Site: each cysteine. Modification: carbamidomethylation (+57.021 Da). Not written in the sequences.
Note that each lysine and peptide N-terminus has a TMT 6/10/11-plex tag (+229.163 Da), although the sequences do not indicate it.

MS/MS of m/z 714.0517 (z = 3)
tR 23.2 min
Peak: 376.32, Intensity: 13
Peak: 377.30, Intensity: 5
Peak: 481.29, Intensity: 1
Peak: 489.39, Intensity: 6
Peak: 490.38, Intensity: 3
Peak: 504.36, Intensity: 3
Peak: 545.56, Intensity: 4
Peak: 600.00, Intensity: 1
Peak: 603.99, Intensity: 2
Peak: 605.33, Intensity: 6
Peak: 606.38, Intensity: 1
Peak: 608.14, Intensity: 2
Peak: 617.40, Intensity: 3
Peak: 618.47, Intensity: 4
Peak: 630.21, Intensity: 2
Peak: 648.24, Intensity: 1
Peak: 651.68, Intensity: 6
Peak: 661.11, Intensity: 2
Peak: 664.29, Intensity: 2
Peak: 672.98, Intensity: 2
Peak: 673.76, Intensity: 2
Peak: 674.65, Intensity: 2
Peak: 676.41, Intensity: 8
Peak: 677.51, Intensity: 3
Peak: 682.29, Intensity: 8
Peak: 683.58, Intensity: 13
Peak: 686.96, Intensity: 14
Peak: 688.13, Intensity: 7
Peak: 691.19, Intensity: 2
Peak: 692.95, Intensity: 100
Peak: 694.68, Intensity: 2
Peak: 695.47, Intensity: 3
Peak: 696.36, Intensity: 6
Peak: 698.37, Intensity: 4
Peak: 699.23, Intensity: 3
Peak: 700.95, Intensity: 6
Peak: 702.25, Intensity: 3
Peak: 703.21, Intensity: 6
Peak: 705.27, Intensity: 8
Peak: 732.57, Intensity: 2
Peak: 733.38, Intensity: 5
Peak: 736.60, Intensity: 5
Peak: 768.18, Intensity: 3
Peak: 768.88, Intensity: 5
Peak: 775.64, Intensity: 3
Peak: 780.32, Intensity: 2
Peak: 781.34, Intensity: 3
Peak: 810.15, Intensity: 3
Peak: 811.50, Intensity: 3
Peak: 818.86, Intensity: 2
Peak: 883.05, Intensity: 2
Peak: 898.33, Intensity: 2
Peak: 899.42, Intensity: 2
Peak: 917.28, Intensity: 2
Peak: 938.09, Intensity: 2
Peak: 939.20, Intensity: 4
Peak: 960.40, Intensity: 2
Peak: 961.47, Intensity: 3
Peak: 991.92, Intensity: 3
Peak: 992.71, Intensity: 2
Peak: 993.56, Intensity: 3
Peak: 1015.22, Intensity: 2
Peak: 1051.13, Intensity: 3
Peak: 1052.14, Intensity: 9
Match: DKEEEM[+15.9949]EVATQK
Estimated probability: 99%
Modified residues: oxidation on M6
Monoisotopic mass: 2139.1338 Da
Mass error: -0.2 ppm
Explained intensity: 17%
Backbone bonds with an ion: 5 of 11
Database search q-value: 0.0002
Source protein: Serine/threonine-protein kinase MRCK beta (CDC42BPB, Q9Y5S2)
Protein positions: 600-611
Taxon: Homo sapiens
Measured neutral mass: 2139.133 Da
Peaks accounted for:
376.32	y1
683.58	b7²⁺
676.41	y4
605.33	y3
377.30	y1 isotope
677.51	y4 isotope
775.64	y5
504.36	y2
883.05	b11²⁺
606.38	y3 isotope

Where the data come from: Origin (species): Homo sapiens. Sample conditions: run type: fraction series; material: hiPSC-derived pancreatic endocrine cells and adult pancreatic islets (mixed in TMT pool); extract: basic pH reversed-phase peptide fraction. Peptides were produced with trypsin as the protease. Spectra from Orbitrap Fusion, fragmentation method CID. Fragments were measured at unit resolution, so match them within 0.5 m/z.